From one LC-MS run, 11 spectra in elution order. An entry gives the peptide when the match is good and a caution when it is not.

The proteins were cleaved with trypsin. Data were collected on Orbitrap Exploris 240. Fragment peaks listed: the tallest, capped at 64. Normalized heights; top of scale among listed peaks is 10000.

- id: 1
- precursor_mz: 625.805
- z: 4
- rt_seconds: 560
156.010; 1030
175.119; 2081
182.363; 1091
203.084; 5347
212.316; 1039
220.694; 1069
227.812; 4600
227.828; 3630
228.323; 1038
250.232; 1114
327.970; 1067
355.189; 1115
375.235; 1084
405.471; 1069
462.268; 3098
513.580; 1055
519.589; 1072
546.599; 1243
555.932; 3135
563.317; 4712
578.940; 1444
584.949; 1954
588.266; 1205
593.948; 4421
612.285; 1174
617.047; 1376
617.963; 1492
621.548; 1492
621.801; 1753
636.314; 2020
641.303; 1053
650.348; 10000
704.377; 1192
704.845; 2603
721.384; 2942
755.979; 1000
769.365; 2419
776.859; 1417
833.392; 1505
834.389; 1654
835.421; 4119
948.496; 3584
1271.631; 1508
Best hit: AMDRIFTLHADHEQNASTSTVR (very strong, 99%)
Calculated mass: 2499.1925 Da
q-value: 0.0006
Measured neutral mass: 2499.191 Da
Residues the ladder does not order: A1-M2, D3-T7, H9-D11, T20-V21
Ions assigned:
175.119,y(1)
203.084,b(2)
375.235,y(3)
462.268,y(4)
555.932,b(14)+++
563.317,y(5)
593.948,b(15)+++
621.548,prec-NH3++++
621.801,prec-NH3++++ isotope
636.314,b(11)++
650.348,y(6)
704.845,b(12)++
721.384,y(7)
769.365,b(13)++
776.859,y(14)++
833.392,b(14)++
835.421,b(7)
948.496,b(8)
1271.631,b(11)

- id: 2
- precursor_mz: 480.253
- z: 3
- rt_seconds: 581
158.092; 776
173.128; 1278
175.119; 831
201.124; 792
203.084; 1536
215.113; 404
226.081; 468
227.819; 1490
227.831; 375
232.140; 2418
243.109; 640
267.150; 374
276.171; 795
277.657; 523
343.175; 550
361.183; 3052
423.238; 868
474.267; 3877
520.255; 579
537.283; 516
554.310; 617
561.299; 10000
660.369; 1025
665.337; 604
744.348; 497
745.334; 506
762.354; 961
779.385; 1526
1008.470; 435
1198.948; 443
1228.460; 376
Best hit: KFFNQNVSLEGR (very strong, 99%)
Calculated mass: 1437.7365 Da
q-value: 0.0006
Measured neutral mass: 1437.737 Da
Residues the ladder does not order: K1-F2
Ions assigned:
158.092,y(1)-NH3
173.128,int. SL-CO
175.119,y(1)
201.124,int. SL
215.113,y(2)-NH3
232.140,y(2)
243.109,int. NQ
276.171,b(2)
343.175,y(3)-H2O
361.183,y(3)
423.238,b(3)
474.267,y(4)
520.255,b(4)-NH3
537.283,b(4)
561.299,y(5)
660.369,y(6)
665.337,b(5)
762.354,b(6)-NH3
779.385,b(6)

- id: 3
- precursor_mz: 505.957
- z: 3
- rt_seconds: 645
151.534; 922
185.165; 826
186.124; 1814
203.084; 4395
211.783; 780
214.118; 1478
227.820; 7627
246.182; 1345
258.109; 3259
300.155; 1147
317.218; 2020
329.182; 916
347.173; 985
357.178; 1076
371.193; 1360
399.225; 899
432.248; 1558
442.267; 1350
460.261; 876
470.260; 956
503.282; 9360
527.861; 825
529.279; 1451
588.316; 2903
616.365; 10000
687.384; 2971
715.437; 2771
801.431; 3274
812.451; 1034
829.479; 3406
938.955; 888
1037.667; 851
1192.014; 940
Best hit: SKMIAGVNVLADAVK (very strong, 99%)
Calculated mass: 1514.8490 Da
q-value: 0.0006
Measured neutral mass: 1514.849 Da
Residues the ladder does not order: S1-M3, A5-G6, V14-K15
Ions assigned:
186.124,int. VN-CO
214.118,int. VN
246.182,y(2)
258.109,int. ADA
300.155,int. LAD
317.218,y(3)
347.173,b(3)
357.178,int. ADAV
371.193,int. LADA
399.225,int. VLAD
432.248,y(4)
460.261,b(4)
503.282,y(5)
588.316,b(6)
616.365,y(6)
687.384,b(7)
715.437,y(7)
801.431,b(8)
812.451,y(8)-NH3
829.479,y(8)

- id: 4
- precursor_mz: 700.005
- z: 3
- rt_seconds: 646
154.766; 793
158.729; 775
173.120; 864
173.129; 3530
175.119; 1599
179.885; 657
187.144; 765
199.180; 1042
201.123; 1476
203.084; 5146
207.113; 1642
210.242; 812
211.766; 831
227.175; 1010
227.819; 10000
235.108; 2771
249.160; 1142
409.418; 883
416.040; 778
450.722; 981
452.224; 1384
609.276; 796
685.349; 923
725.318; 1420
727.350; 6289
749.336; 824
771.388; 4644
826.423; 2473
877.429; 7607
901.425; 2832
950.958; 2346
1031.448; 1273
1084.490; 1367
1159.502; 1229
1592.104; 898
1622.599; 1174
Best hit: LGSYHNETEQLVGFYQGR (strong, 90%)
Calculated mass: 2096.9916 Da
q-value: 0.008
Measured neutral mass: 2096.993 Da
Residues the ladder does not order: L1-E9, G13-G17
Ions assigned:
175.119,y(1)
727.350,y(6)
826.423,y(7)
1031.448,b(9)
1159.502,b(10)

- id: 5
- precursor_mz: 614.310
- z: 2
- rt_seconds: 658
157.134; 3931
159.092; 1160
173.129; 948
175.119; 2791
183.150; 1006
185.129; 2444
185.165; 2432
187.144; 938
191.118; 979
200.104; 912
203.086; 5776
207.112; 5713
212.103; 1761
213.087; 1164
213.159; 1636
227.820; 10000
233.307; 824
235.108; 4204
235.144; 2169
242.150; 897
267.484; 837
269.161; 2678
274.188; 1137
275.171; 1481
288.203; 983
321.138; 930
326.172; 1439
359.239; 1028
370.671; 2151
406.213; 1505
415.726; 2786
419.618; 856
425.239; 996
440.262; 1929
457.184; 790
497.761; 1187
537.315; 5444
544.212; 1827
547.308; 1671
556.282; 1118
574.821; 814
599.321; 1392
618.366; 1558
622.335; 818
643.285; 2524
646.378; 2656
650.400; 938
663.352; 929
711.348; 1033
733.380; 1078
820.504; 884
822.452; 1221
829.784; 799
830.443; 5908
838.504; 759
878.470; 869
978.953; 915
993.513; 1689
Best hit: AYYPDLVMAGK (moderate, 80%); something else (very weak, 20%)
Measured neutral mass: 1226.605 Da
Ions assigned:
207.112,a(2)
235.108,b(2)
275.171,y(3)
326.172,int. PDL
406.213,y(4)
415.726,y(8)++
425.239,int. PDLV
556.282,int. PDLVM
618.366,y(6)
830.443,y(8)
993.513,y(9)

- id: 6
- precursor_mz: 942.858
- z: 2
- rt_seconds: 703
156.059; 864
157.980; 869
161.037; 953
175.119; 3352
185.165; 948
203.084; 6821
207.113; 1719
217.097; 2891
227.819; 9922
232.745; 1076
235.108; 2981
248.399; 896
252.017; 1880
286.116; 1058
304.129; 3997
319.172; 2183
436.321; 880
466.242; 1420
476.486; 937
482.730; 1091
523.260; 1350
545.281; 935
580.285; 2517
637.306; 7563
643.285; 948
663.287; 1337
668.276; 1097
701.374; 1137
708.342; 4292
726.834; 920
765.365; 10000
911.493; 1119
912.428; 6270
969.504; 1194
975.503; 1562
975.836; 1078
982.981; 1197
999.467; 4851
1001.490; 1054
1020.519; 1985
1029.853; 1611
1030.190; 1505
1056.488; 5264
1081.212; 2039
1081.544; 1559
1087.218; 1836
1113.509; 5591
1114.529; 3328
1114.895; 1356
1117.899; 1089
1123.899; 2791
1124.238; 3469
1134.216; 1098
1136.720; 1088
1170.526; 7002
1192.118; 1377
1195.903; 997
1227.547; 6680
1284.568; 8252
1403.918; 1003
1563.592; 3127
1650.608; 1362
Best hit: none found
Measured neutral mass: 1883.701 Da

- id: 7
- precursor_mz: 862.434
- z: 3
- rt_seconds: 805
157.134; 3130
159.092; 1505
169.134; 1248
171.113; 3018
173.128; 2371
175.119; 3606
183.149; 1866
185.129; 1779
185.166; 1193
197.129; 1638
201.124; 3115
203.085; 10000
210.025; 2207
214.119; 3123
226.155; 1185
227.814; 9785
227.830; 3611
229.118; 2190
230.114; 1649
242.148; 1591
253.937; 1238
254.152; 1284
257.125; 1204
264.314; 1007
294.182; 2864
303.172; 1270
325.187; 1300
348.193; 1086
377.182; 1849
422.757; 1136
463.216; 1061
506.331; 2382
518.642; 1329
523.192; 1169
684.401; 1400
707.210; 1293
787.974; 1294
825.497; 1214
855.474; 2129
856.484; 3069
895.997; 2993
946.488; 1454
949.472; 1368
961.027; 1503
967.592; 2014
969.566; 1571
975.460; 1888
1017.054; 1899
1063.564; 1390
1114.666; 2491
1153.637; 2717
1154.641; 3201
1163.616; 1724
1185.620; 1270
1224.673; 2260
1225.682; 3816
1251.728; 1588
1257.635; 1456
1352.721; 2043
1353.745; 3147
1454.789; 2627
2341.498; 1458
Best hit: ALYASNLFDDIQASNQDNVLVFK (strong, 90%)
Calculated mass: 2584.2809 Da
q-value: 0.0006
Measured neutral mass: 2584.280 Da
Residues the ladder does not order: A4-A13, S14-V19, F22-K23
Ions assigned:
157.134,a(2)
185.129,b(2)
197.129,y(3)++
294.182,y(2)
348.193,b(3)
506.331,y(4)
1163.616,y(10)
1257.635,y(22)++

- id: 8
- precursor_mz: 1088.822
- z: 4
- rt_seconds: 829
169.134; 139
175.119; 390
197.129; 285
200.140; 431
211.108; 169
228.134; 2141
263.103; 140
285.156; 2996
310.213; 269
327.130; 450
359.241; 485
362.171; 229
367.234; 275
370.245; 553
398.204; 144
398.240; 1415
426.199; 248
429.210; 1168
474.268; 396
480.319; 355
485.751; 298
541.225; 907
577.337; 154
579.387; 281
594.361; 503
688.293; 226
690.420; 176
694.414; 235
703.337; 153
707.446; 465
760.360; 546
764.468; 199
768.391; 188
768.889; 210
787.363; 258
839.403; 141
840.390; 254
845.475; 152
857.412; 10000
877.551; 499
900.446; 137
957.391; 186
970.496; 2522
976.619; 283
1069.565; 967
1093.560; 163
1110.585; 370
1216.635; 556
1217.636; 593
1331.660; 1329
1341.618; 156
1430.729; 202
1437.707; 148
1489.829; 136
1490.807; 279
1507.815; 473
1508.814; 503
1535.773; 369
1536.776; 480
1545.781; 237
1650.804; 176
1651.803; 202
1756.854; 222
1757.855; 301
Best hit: QLYLTYTDENVATSVILGKQQLNTIWTDNAIDGLVGTGVK (weak, 60%); something else (weak, 40%)
Measured neutral mass: 4351.259 Da
Ions assigned:
845.475,y(9)
1110.585,b(20)-H2O++
1545.781,y(15)

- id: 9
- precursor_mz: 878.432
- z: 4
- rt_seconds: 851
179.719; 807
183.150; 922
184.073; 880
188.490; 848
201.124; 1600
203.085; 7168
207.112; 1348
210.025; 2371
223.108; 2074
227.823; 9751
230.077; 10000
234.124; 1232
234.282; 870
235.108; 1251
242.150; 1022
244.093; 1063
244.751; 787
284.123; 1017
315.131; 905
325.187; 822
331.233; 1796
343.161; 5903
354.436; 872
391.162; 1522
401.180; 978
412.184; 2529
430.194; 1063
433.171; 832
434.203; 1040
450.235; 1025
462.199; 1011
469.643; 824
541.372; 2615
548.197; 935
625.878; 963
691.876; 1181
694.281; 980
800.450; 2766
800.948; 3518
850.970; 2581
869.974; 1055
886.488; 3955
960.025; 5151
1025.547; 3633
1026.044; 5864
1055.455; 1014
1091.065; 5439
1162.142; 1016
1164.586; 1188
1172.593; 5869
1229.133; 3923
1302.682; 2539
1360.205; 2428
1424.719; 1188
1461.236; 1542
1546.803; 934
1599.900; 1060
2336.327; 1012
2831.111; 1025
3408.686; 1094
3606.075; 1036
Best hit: NDLSYAENFLYMMFATPADRDYKVNPILAK (strong, 90%)
Calculated mass: 3509.6999 Da
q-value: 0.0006
Measured neutral mass: 3509.699 Da
Residues the ladder does not order: N1-D2, Y5-N8, P17-N25, P26-I27, L28-K30
Ions assigned:
201.124,y(2)-NH3
207.112,int. YA-CO
230.077,b(2)
235.108,int. YA
244.093,int. EN
284.123,int. PAD
315.131,int. AEN
325.187,int. NPI
331.233,y(3)
343.161,b(3)
391.162,int. ENF
412.184,b(4)-H2O
430.194,b(4)
462.199,int. AENF
541.372,y(5)
800.450,y(14)++
800.948,y(14)++ isotope
850.970,y(15)++
886.488,y(16)++
960.025,y(17)++
1025.547,y(18)++
1026.044,y(18)++ isotope
1091.065,y(19)++
1172.593,y(20)++
1229.133,y(21)++
1302.682,y(22)++
1599.900,y(14)

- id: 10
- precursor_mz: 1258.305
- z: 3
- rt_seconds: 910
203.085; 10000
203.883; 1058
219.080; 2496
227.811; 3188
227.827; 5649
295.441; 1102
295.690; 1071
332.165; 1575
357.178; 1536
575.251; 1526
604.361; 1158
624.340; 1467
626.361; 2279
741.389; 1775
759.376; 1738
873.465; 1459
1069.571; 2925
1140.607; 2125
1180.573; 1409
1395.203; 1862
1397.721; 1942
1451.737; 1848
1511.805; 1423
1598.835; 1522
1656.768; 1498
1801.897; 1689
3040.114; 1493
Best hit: AM[Oxidation]LQDIAILTGATVISEEVGM[Oxidation]SLEQASLQDLGTAHK (strong, 90%)
Calculated mass: 3771.8911 Da
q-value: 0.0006
Measured neutral mass: 3771.893 Da
Residues the ladder does not order: A1-M2, Q4-D5, I6-A7, I8-V19, G20-L23, E24-Q25, S27-Q29, L31-K36
Ions assigned:
219.080,b(2)
332.165,b(3)
357.178,int. LQD
575.251,b(5)
624.340,b(6)-CH4SO
626.361,y(6)
741.389,y(7)
759.376,b(7)
1069.571,y(10)
1140.607,y(11)
1397.721,y(13)
1801.897,y(17)

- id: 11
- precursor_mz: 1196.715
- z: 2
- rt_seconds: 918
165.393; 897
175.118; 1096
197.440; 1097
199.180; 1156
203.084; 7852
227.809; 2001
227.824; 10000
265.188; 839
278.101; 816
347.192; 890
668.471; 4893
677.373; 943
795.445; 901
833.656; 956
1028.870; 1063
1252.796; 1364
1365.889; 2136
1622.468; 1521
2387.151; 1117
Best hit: IIMGSVAQNLLTELQIPVLVIK (weak, 60%); something else (weak, 40%)
Measured neutral mass: 2391.415 Da
Ions assigned:
199.180,a(2)
668.471,y(6)
1252.796,y(11)
1365.889,y(12)